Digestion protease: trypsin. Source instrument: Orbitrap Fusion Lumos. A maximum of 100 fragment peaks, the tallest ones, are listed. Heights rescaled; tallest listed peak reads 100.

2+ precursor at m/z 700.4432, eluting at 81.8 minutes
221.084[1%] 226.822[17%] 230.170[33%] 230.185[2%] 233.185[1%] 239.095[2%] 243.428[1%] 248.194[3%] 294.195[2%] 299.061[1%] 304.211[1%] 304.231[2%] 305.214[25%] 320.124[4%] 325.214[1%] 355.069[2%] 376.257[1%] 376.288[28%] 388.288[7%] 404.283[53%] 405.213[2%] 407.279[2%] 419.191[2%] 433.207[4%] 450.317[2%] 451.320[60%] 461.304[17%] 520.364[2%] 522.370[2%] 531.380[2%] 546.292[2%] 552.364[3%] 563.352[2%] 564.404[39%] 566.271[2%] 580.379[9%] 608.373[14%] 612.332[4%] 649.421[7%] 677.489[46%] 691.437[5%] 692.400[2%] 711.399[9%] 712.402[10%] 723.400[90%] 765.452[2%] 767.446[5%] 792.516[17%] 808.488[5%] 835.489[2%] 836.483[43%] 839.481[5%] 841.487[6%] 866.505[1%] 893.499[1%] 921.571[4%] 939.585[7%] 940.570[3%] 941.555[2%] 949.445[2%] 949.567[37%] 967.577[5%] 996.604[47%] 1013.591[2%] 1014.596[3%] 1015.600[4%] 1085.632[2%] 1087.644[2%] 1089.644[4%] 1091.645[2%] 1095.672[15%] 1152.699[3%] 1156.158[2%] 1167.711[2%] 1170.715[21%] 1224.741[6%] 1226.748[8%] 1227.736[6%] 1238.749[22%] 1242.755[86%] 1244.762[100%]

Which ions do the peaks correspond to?
y1 +K[+304.2071] (451.320); y2 +L (564.404); y3 +I (677.489); y4 +D (792.516); y5 +F (939.585); y6 +G (996.604); b1 +[+304.2071]-V (404.283); b2 +G (461.304); b3 +F (608.373); b4 +D (723.400); b5 +I (836.483); b6 +L (949.567); y5-H2O (921.571); a1 (376.288); a3 (580.379); a5 (808.488); prec-H2O²⁺ (691.437); internal GFD (320.124); internal GFDI (433.207); cleaved tag (305.214)

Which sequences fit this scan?
#1 [+304.2071]-VGFDILK[+304.2071]	0.99

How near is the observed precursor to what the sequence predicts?
-1.0 ppm, based on a calculated m/z of 700.4439.

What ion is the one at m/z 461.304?
m/z 461.304 represents b2, namely the first 2 residues (VG), charge 1+.